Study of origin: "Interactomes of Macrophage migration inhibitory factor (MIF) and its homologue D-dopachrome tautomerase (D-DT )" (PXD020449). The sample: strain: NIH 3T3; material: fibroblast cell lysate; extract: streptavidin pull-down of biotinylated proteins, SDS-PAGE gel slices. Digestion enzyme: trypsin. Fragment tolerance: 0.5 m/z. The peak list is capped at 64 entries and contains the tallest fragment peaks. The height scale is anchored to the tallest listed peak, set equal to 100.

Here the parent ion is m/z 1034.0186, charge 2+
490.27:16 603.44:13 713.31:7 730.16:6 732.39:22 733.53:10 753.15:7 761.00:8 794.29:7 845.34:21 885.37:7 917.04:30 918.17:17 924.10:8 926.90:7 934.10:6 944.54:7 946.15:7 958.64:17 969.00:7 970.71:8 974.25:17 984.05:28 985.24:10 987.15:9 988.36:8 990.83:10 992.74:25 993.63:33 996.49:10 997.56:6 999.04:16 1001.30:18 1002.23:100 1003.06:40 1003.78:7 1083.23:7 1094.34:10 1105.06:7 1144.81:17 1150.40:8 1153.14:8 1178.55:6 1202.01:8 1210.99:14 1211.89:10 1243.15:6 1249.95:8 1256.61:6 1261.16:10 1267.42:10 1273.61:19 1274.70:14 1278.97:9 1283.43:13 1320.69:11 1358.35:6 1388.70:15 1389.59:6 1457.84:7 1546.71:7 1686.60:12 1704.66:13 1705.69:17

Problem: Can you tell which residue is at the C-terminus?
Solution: That is arginine (R).

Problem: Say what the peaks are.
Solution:
m/z 917.04: y17^2
m/z 732.39: y6
m/z 845.34: y7
m/z 1273.61: y11
m/z 958.64: y8
m/z 1144.81: y10
m/z 490.27: y4
m/z 1388.70: y12
m/z 1274.70: y11 isotope
m/z 1704.66: y16
m/z 603.44: y5
m/z 990.83: y18^2
m/z 733.53: y6 isotope
m/z 1546.71: y14
m/z 794.29: b8
m/z 1256.61: y11-NH3
m/z 1389.59: y12 isotope

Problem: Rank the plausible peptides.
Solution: SM[+15.9949]KGTGTDEDALIEILTTR
ID confidence: very high, 99%
Close rivals: none